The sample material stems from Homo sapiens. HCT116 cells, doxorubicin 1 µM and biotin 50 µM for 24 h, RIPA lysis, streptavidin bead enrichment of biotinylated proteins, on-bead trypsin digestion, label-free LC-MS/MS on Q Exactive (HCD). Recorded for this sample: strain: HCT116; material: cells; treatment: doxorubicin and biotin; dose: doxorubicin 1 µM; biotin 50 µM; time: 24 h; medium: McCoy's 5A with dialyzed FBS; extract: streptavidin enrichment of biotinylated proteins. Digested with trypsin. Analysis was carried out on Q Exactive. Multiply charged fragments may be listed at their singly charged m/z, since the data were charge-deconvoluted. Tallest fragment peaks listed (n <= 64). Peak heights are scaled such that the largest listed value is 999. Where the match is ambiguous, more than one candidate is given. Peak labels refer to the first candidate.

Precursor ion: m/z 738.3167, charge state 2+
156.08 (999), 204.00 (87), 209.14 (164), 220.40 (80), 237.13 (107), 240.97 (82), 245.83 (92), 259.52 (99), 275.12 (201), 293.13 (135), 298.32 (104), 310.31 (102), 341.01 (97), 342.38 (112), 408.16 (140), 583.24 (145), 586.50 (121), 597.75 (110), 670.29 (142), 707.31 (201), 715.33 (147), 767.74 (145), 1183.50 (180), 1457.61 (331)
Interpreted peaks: 156.08 y1 +H, 293.13 y2 +H, 408.16 y3 +D, 707.31 y6 +ALD, 583.24 b6, 1183.50 b11, 275.12 y2-H2O
Proposed sequence: SGVSDHWALDDHH
Match confidence: strong
Other possibilities: nothing close
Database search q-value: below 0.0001
Taxon: Homo sapiens
Termini: one end was not made by the enzyme
Order taken from the database: S1-H6, A8-D10